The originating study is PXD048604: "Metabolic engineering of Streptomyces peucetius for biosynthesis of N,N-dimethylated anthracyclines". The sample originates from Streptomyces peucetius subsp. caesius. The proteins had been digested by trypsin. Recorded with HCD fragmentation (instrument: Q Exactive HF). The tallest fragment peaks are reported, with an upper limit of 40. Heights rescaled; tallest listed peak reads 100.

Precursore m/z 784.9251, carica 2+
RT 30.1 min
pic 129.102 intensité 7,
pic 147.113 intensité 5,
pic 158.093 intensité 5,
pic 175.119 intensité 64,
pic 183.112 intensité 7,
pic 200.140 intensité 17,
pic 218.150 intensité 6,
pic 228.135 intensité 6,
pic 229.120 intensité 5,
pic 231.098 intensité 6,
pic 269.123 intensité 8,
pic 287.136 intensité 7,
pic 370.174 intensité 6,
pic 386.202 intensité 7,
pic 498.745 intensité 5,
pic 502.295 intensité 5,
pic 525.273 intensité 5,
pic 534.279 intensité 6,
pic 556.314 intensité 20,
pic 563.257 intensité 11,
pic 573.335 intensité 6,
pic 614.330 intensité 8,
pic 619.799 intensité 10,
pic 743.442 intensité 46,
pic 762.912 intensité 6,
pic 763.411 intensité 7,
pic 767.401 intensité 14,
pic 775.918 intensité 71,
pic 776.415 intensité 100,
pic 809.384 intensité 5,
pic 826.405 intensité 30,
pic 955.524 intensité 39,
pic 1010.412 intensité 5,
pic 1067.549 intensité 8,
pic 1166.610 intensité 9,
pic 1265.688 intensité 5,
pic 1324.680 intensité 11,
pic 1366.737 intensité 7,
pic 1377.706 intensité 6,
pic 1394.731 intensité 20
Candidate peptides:
1. QVTERPDAVAVVER: 0.99
Modified residues: none
Chemical formula: C66H113N21O23
Error: +2.4 ppm
Matched intensity: 84%
Bond coverage: 9 of 13
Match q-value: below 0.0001
Precursor neutral mass: 1567.836 Da
Order not fixed by the main ion series: Q1-V2, T3-E4, P6-D7, A8-V9
Peak annotations: y1-NH3+ at 158.093, y1+ at 175.119, a2+ at 200.140, b2+ at 228.135, internal-VE at 229.120, internal-TE at 231.098, y2-NH3+ at 287.136, y3-NH3+ at 386.202, y4+ at 502.295, b10-H2O++ at 525.273, b10++ at 534.279, y10++ at 556.314, y5+ at 573.335, b5+ at 614.330, y7+ at 743.442, p-H2O++ at 775.918, p-NH3++ at 776.415, b7-NH3+ at 809.384, b7+ at 826.405, y9+ at 955.524, b10+ at 1067.549, b11+ at 1166.610, b12+ at 1265.688, y12-NH3+ at 1324.680, a13+ at 1366.737, b13-NH3+ at 1377.706, b13+ at 1394.731